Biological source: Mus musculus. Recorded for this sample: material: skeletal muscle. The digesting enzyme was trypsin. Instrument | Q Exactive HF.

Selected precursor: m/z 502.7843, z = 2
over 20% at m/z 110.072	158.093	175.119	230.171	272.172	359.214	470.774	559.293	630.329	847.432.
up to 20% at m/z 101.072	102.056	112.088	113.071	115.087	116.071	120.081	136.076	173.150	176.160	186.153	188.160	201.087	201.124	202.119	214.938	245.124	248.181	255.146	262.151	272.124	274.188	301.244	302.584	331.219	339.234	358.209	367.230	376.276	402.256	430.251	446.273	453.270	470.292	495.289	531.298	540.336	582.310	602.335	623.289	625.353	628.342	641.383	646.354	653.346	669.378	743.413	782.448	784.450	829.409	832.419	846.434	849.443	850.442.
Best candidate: [TMT6plex]-EAEALSR, high
Elemental formula: C39[13C]4H74N11[15N]O15 | Calculated mass: 1003.5501 Da | Share of listed intensity explained: 54% | Bonds covered: 6 of 6 | Protein: Partner of Y14 and mago (Pym1, Q8CHP5) | Precursor neutral mass: 1003.554 Da | Order not fixed by the main ion series: none
Peak assignments: immonium E at 102.056 | immonium R-NH3 at 112.088 | y1-NH3 at 158.093 | y1 at 175.119 | cleaved tag at 230.171 | y2-NH3 at 245.124 | y2 at 262.151 | internal-AEA at 272.124 | a1 at 331.219 | y3-NH3 at 358.209 | b1 at 359.214 | a2 at 402.256 | b2 at 430.251 | y4 at 446.273 | a3 at 531.298 | b3 at 559.293 | a4 at 602.335 | y6-H2O at 628.342 | b4 at 630.329 | y6 at 646.354 | b5 at 743.413